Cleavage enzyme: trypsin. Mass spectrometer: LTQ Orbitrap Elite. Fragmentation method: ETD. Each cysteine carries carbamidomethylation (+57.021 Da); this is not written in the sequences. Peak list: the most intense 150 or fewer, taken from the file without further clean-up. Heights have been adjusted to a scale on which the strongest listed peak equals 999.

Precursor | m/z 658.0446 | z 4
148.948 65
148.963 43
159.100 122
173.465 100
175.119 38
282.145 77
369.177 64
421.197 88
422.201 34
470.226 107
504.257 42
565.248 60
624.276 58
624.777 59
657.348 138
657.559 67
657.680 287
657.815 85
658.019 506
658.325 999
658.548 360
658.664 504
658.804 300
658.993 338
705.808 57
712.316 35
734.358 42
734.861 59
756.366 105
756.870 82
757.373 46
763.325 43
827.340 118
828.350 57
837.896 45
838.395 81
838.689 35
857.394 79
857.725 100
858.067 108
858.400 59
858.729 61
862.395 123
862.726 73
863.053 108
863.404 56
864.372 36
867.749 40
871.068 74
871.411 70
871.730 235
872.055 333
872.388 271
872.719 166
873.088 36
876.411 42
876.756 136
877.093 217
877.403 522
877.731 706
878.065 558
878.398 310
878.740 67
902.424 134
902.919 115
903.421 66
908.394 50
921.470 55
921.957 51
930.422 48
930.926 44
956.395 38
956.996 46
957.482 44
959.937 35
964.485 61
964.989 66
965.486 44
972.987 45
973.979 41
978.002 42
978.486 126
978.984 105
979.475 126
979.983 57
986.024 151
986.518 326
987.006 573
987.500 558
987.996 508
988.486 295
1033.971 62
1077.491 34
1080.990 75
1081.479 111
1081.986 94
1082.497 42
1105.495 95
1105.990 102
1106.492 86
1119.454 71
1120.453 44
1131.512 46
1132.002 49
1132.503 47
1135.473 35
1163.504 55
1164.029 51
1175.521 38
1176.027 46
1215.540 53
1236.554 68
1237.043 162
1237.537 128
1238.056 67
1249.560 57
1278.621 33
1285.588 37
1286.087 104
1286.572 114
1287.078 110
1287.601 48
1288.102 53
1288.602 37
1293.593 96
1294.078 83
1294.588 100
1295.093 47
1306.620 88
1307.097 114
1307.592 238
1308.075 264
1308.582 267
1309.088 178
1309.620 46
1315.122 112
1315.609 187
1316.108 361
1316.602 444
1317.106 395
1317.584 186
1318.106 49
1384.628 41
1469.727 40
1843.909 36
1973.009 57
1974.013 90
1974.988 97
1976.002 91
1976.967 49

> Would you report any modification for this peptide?
None to report.

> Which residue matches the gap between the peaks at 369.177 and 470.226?
Subtraction gives 101.049, which matches the residue mass of threonine (T) (101.048).

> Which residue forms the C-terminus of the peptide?
R (arginine).

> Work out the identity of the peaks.
159.100 z1 | 175.119 y1 | 282.145 c2 | 369.177 c3 | 421.197 z3 | 422.201 z3+H | 470.226 c4 | 565.248 z5 | 624.276 z10^2 | 624.777 z10^2 M+1 | 705.808 z11^2 | 712.316 z6 | 756.366 c12^2 | 756.870 c12^2 M+1 | 757.373 c12^2 M+2 | 827.340 z7 | 828.350 z7+H | 837.896 c13^2 | 838.395 c13^2 M+1 | 902.424 c14^2 | 902.919 c14^2 M+1 | 903.421 c14^2 M+2 | 908.394 c7 | 930.422 z15^2 | 930.926 z15^2 M+1 | 956.395 z8 | 959.937 c15^2 | 1080.990 z17^2 | 1105.495 c18^2 | 1105.990 c18^2 M+1 | 1106.492 c18^2 M+2 | 1119.454 z9 | 1120.453 z9+H | 1131.512 z18^2 | 1135.473 y9 | 1236.554 c20^2

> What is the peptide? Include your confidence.
TYSTDWHVVNYKYEDFSGDFR
Probability correct: 0.99
Alternatives: nothing close